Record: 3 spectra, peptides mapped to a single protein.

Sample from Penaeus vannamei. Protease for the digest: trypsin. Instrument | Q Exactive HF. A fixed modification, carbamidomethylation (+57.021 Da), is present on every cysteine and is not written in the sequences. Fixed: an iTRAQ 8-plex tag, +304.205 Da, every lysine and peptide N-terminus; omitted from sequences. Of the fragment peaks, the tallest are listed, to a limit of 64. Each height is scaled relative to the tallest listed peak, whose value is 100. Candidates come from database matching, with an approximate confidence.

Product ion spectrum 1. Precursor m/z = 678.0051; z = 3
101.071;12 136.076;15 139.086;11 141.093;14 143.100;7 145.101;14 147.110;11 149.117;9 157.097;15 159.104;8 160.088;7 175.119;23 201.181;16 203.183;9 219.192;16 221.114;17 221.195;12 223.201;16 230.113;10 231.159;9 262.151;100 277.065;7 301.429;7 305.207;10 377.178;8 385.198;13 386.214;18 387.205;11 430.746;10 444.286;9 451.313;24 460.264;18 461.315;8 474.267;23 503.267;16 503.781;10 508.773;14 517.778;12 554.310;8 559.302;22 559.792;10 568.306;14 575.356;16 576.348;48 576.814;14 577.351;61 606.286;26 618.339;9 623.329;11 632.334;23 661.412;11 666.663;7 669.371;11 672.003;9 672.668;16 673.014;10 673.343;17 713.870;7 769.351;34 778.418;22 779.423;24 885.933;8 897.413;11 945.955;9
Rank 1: RPTSGGSSTQYTQDSR
Estimated confidence: 0.99
Peak identities: 262.151 (y2), 769.351 (y6), 606.286 (y5), 632.334 (b10++), 175.119 (y1), 474.267 (b7++), 559.302 (b9-H2O++), 136.076 (Imm-Y), 508.773 (b8-H2O++), 568.306 (b9++), 101.071 (Imm-Q), 517.778 (b8++), 623.329 (b10-H2O++), 897.413 (y7), 559.792 (b9-NH3++), 430.746 (b6++), 231.159 (b1++), 672.003 (prec-H2O+++), 377.178 (y3), 461.315 (b1), 885.933 (b14++), 713.870 (b11++)

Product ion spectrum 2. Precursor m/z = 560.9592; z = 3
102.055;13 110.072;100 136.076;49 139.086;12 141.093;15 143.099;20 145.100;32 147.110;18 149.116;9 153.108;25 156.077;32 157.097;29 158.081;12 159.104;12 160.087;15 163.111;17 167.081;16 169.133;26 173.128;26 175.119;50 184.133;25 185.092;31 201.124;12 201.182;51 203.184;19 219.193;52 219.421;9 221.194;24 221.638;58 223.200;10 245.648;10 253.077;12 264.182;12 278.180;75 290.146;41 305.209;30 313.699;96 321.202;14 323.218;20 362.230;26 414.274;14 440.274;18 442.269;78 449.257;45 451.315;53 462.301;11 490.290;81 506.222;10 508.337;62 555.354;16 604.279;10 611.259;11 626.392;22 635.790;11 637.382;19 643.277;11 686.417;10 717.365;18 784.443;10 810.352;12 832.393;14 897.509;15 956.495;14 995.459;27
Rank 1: GQPVYDLYHER
Estimated confidence: 0.99
Peak identities: 110.072 (Imm-H), 490.290 (b2), 175.119 (y1), 136.076 (Imm-Y), 995.459 (y7), 362.230 (b1), 717.365 (y5), 832.393 (y6), 102.055 (Imm-E), 462.301 (a2), 686.417 (b4), 604.279 (y4)

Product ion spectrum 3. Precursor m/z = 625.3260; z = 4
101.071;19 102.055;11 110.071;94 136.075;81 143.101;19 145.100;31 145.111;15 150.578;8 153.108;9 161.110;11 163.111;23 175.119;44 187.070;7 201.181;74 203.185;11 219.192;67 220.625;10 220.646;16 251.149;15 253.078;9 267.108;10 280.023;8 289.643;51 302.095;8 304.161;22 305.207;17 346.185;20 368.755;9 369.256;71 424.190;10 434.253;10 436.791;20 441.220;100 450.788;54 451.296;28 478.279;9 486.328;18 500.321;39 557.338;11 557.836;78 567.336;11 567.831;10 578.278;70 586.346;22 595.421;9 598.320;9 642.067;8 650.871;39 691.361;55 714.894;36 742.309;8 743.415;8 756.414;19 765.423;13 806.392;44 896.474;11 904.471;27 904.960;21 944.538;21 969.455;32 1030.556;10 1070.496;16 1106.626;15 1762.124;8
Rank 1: KYVN(+0.98)GEQTYDLHHER
Estimated confidence: 0.98
Peak identities: 441.220 (y3), 110.071 (Imm-H), 136.075 (Imm-Y), 557.836 (b4++), 369.256 (b1++), 578.278 (y4), 691.361 (y5), 450.788 (b2++), 289.643 (y4++), 175.119 (y1), 806.392 (y6), 650.871 (b6++), 500.321 (b3++), 714.894 (b7++), 969.455 (y7), 904.471 (b10++), 586.346 (b5++), 304.161 (y2), 346.185 (y5++), 756.414 (b8-H2O++), 101.071 (Imm-Q), 1070.496 (y8), 251.149 (int(LH)), 765.423 (b8++), 102.055 (Imm-E), 424.190 (y3-NH3), 267.108 (int(HE)), 302.095 (int(N(+0.98)GE)), 187.070 (int(GE))

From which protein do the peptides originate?
EGF-like domain-containing protein (C7M84_016832, A0A3R7QEV9).